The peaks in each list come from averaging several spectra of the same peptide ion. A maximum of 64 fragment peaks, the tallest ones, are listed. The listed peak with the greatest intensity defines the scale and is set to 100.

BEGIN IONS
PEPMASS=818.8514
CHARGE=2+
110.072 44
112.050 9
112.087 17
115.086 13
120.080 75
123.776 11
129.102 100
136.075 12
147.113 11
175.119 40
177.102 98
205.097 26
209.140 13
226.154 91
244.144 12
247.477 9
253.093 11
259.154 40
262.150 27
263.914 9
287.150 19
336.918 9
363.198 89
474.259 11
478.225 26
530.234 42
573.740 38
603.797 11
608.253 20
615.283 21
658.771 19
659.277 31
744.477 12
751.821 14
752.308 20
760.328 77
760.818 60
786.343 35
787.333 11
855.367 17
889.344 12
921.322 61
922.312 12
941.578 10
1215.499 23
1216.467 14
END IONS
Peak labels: [(175.119, "y1"), (262.150, "y2"), (363.198, "y3"), (478.225, "y4"), (615.283, "y5"), (786.343, "y7"), (205.097, "b2"), (244.144, "y2-H2O"), (177.102, "a2"), (110.072, "imm H"), (112.087, "imm R-NH3"), (120.080, "imm F"), (787.333, "y7 M+1")]
Interpretation: GFTC[+57.0215]PKC[+57.0215]GNHDTSR
P(correct): 0.99
Calculated monoisotopic mass: 1635.6882 Da
Intensity explained: 38%

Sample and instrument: Organism(s): Escherichia coli. Fragmentation was carried out by HCD.